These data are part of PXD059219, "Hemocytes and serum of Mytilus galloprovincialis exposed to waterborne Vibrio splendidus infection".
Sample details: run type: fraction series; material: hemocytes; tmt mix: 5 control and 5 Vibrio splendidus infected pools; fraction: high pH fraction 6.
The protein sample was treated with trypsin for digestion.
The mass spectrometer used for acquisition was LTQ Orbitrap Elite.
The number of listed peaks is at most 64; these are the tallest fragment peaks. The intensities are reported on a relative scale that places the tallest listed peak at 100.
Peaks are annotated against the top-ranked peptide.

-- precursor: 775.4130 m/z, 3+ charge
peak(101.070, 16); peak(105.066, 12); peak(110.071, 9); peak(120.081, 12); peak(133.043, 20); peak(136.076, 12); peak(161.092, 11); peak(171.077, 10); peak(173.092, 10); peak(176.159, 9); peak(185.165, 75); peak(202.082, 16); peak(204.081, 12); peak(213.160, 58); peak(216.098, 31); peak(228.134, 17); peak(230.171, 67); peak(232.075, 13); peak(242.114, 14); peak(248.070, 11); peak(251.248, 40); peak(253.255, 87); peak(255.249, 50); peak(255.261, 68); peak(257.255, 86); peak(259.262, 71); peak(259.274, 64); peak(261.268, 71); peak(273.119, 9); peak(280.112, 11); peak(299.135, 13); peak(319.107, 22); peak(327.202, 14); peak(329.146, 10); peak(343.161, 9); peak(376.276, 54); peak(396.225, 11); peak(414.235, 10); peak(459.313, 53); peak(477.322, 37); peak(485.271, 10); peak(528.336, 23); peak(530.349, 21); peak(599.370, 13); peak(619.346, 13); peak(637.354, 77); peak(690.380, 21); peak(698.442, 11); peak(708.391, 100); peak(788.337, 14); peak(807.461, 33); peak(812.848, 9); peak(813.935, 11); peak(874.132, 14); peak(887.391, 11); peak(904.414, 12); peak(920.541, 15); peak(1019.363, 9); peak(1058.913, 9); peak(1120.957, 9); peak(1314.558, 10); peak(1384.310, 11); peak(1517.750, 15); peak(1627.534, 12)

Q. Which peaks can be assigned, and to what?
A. 708.39 [y4] | 637.35 [y3] | 185.17 [a2] | 230.17 [whole tag] | 213.16 [b2] | 376.28 [y1] | 459.31 [y2-H2O] | 477.32 [y2] | 807.46 [y5] | 319.11 [internal-SC(+57.02)A] | 690.38 [y4-H2O] | 133.04 [immonium C(cam)] | 101.07 [immonium Q] | 920.54 [y6] | 1517.75 [b15] | 327.20 [b3] | 619.35 [y3-H2O] | 904.41 [b9] | 396.23 [b4-H2O] | 887.39 [b9-NH3] | 414.24 [b4] | 485.27 [b5] | 273.12 [internal-NSA]

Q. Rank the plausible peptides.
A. VINSATSC(+57.02)ALATSQLVAC(+57.02)TK(+229.16) (secure, 99%)